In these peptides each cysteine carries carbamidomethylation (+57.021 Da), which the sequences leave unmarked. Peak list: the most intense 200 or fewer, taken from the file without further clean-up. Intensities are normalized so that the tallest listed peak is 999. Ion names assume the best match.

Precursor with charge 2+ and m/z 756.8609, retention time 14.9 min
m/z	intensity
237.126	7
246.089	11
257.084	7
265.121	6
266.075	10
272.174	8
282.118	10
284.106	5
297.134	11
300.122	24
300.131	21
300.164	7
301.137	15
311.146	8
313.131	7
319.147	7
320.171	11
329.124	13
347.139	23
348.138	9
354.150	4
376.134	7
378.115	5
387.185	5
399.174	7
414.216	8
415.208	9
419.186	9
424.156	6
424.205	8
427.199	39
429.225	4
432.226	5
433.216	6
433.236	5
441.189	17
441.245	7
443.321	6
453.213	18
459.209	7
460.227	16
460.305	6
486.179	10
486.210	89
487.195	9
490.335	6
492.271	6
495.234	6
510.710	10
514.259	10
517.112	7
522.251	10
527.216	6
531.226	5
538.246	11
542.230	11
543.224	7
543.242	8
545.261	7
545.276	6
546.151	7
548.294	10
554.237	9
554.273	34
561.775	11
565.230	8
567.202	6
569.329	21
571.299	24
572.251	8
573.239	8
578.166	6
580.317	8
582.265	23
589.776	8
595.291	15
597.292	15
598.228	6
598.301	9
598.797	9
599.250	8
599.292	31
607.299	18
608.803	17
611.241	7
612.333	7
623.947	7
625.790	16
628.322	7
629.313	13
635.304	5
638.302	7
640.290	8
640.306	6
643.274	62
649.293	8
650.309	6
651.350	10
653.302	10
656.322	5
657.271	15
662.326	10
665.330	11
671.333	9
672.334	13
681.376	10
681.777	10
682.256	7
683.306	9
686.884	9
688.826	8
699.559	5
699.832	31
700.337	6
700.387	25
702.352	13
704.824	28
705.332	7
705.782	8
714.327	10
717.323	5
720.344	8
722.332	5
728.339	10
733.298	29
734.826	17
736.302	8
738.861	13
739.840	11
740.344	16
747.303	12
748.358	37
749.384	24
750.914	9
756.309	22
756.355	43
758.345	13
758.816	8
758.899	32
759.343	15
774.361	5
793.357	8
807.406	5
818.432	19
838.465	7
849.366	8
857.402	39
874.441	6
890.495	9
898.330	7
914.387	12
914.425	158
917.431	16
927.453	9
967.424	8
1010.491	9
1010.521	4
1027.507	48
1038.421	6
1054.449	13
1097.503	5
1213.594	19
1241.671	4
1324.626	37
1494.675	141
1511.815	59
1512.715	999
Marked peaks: 282.118 is b3-H2O, 300.131 is b3, 427.199 is y3, 486.210 is b4, 514.259 is y9++, 542.230 is y4, 571.299 is a5, 582.265 is b5-NH3, 598.797 is y10-NH3++, 599.292 is b5, 607.299 is y10++, 638.302 is b6-H2O, 643.274 is y5, 656.322 is b6, 662.326 is y11-H2O++, 671.333 is y11++, 699.832 is y12++, 700.337 is y12++ 13C, 740.344 is b7-NH3, 748.358 is prec-NH3++, 857.402 is y7, 914.425 is y8, 1010.491 is y9-NH3, 1027.507 is y9, 1213.594 is y10, 1324.626 is y11-NH3, 1512.715 is prec
Shortlist:
1) NGQWIGTLTDHDR 99%
Monoisotopic mass: 1511.7117 Da
Precursor mass error: -2.9 ppm
Matched intensity: 52%
Backbone bonds with an ion: 9 of 12
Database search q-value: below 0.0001
Neutral mass: 1511.707 Da
Order taken from the database: T7-L8, H11-R13

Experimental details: Source species: Akkermansia muciniphila ATCC BAA-835. The sample: strain: ATCC BAA-835; treatment: monoculture; medium: BHI base medium; material: cell pellet; time: 24 h. Enzyme: trypsin. The measurements were made on timsTOF Pro.